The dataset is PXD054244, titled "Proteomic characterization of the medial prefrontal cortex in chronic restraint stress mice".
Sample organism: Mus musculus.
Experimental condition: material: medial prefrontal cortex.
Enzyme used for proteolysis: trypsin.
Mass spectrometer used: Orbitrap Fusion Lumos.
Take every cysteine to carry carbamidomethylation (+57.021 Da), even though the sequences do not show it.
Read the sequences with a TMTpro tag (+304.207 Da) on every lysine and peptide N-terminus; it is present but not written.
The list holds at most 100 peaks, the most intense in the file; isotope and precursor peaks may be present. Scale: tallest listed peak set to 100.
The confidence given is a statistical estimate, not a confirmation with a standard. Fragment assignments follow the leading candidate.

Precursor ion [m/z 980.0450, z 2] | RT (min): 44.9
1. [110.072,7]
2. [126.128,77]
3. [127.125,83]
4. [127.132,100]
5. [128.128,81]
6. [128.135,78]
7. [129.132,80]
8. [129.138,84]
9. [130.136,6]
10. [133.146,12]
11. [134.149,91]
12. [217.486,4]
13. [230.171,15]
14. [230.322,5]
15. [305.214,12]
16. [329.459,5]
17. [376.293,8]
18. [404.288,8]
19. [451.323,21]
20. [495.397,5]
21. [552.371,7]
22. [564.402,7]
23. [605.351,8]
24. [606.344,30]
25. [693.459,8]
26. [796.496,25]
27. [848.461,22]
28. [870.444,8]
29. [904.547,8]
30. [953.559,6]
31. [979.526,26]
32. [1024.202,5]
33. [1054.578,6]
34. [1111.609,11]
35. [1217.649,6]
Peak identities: 451.323 y1 +K, 552.371 y2 +T, 796.496 y4 +PF, 1111.609 y7 +PSM, 404.288 b1 +V, 606.344 b3 +SD, 848.461 b5 +IE, 376.293 a1, 305.214 cleaved tag, 126.128 reporter, 127.125 reporter, 127.132 reporter, 128.128 reporter, 128.135 reporter, 129.132 reporter, 129.138 reporter, 130.136 reporter, 133.146 reporter, 134.149 reporter
Leading candidate: VSDIEPSMPFTK [confident]
Modified residues: only the fixed ones
Theoretical neutral mass: 1958.0680 Da
Mass error: +3.8 ppm
Intensity explained: 87%
Bond coverage: 6 of 11
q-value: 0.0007
Source protein: Presequence protease, mitochondrial (Pitrm1, Q8K411)
Protein's organism: Mus musculus
Neutral mass: 1958.075 Da